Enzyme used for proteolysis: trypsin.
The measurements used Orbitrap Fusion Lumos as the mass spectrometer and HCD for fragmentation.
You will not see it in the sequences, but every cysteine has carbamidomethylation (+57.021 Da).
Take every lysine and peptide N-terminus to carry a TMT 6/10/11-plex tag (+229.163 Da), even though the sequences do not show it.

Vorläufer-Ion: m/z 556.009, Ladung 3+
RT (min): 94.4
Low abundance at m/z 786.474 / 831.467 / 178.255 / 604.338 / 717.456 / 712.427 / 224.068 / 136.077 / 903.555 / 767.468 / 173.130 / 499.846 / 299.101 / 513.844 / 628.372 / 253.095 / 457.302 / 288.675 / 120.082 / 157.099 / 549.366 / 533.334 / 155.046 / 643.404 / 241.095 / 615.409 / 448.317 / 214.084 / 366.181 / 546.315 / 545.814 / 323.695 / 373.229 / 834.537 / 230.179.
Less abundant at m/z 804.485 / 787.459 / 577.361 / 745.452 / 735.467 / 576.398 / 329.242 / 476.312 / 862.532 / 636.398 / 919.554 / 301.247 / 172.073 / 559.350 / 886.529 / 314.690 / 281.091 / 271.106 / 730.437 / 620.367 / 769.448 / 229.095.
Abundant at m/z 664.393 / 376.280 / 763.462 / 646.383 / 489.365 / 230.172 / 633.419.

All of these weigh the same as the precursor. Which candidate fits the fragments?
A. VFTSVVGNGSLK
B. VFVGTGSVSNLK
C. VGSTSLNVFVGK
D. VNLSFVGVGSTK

A

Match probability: 0.99
Annotation: 664.393 [b4], 376.280 [y1], 763.462 [b5], 646.383 [b4-H2O], 489.365 [y2], 230.172 [tag ion], 633.419 [y4], 804.485 [y6], 787.459 [y6-NH3], 577.361 [b3], 745.452 [b5-H2O], 735.467 [a5], 576.398 [y3], 329.242 [b1], 476.312 [b2], 862.532 [b6], 636.398 [a4], 919.554 [b7], 301.247 [a1], 172.073 [int GN], 559.350 [b3-H2O], 886.529 [y7-NH3], 730.437 [y5-NH3], 229.095 [int GNG], 786.474 [y6-H2O], 903.555 [y7], 120.082 [F immonium], 157.099 [int VG], 549.366 [a3], 615.409 [y4-H2O], 448.317 [a2], 834.537 [a6]